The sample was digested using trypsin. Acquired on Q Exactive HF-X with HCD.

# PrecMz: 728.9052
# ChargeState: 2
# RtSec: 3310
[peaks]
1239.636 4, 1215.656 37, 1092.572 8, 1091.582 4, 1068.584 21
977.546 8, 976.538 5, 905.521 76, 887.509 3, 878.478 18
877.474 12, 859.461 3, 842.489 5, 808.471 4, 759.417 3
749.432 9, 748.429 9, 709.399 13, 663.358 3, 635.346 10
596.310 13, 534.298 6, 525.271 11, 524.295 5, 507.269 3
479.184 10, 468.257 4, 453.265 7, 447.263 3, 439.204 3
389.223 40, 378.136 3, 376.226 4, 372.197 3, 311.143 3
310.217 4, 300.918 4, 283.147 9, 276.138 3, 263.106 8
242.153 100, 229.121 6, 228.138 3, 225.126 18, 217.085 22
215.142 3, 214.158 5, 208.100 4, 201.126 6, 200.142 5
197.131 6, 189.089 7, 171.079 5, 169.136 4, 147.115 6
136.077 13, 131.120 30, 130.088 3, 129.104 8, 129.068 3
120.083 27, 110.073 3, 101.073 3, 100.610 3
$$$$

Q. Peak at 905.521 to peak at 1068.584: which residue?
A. The peaks are 163.063 apart, matching tyrosine (Y) with residue mass 163.063.

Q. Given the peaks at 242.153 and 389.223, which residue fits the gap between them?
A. A difference of 147.070 is observed; it matches phenylalanine (F), residue mass 147.068.

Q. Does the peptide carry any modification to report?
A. No reportable modification.

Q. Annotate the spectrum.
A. 147.115 (y1 +K), 468.257 (y4 +SAY), 525.271 (y5 +G), 596.310 (y6 +A), 709.399 (y7 +L), 808.471 (y8 +V), 905.521 (y9 +P), 453.265 (y9 2+), 1068.584 (y10 +Y), 1215.656 (y11 +F), 242.153 (b2 +LQ), 389.223 (b3 +F), 129.104 (y1-H2O), 130.088 (y1-NH3), 887.509 (y9-H2O), 663.358 (y12-H2O 2+), 225.126 (b2-NH3), 372.197 (b3-NH3), 214.158 (a2), 129.068 (int(AG)), 169.136 (int(PV-CO)), 197.131 (int(PV)), 276.138 (int(QF)), 283.147 (int(FY-CO)), 310.217 (int(PVL)), 311.143 (int(FY)), 439.204 (int(QFY)), 507.269 (int(FYPV)), 101.073 (Q immonium), 120.083 (F immonium), 136.077 (Y immonium)

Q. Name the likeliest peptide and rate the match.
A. LQFYPVLAGSAYK
Assignment confidence: 0.99
Other possibilities: -

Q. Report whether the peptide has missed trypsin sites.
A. Missed sites: 0.

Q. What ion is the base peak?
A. It is b2 at m/z 242.153: the first 2 residues (LQ), charge 1+.

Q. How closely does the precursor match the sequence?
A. We calculate m/z 728.8954, so the error is +13.5 ppm.